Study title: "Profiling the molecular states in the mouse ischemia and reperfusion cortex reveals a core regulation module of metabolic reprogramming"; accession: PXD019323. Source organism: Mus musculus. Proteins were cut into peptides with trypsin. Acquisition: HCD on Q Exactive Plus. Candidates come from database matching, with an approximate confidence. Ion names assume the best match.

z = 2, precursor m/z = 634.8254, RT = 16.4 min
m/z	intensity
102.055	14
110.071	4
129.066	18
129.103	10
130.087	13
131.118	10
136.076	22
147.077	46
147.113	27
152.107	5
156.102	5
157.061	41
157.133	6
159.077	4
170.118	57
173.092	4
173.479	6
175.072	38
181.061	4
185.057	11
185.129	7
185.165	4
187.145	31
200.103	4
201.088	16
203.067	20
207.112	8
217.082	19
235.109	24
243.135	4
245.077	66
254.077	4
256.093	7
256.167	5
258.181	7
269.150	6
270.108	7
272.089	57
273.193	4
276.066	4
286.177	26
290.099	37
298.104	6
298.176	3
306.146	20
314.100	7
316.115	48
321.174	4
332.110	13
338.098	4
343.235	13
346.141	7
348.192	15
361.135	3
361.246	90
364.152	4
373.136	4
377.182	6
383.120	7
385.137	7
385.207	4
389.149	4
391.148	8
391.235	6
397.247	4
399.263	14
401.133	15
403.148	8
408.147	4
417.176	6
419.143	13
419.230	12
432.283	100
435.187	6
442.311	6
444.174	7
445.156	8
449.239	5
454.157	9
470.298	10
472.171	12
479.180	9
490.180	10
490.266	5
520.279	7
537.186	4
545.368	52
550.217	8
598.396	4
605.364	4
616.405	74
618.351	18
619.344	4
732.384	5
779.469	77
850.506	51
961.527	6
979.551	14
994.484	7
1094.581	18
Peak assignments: {"y1": 147.113, "y2": 361.246, "y3": 432.283, "y4": 545.368, "y5": 616.405, "y6": 779.469, "y7": 850.506, "y8": 979.551, "y9": 1094.581, "b2": 175.072, "b3": 290.099, "b4": 419.143, "b5": 490.180, "y1-H2O": 129.103, "y1-NH3": 130.087, "y2-H2O": 343.235, "b2-H2O": 157.061, "b3-H2O": 272.089, "b4-H2O": 401.133, "b5-H2O": 472.171, "a2": 147.077, "a4": 391.148, "internal-AI-CO": 157.133, "internal-EA-CO": 173.092, "internal-SD-H2O": 185.057, "internal-AI": 185.129, "internal-EA": 201.088, "internal-SD": 203.067, "internal-AY-CO": 207.112, "internal-DE-CO": 217.082, "internal-AY": 235.109, "internal-DE": 245.077, "internal-AIA": 256.167, "internal-AK[hydroxyisobutyryl]-CO": 258.181, "internal-AK[hydroxyisobutyryl]": 286.177, "internal-DEA-H2O": 298.104, "internal-AYA": 306.146, "internal-SDE-H2O": 314.100, "internal-DEA": 316.115, "internal-SDE": 332.110, "internal-EAY-H2O": 346.141, "internal-YAI": 348.192, "internal-EAY": 364.152, "internal-IAK[hydroxyisobutyryl]": 399.263, "internal-SDEA": 403.148, "internal-AYAI": 419.230, "internal-EAYA": 435.187, "internal-AIAK[hydroxyisobutyryl]": 470.298, "internal-DEAY": 479.180, "imm E": 102.055, "imm Y": 136.076}
ID: SSDEAYAIAK[hydroxyisobutyryl]K
Chance of being right: 0.90
Other contenders: -
Formula: C55H89N13O21
Monoisotopic mass: 1267.6296 Da
Error: +5.2 ppm
Matched intensity: 78%
From protein: Succinate--CoA ligase [ADP-forming] subunit beta, mitochondrial (Sucla2, Q9Z2I9)
Protein positions: 79-89
Taxon: Mus musculus
Order not shown by the fragments: none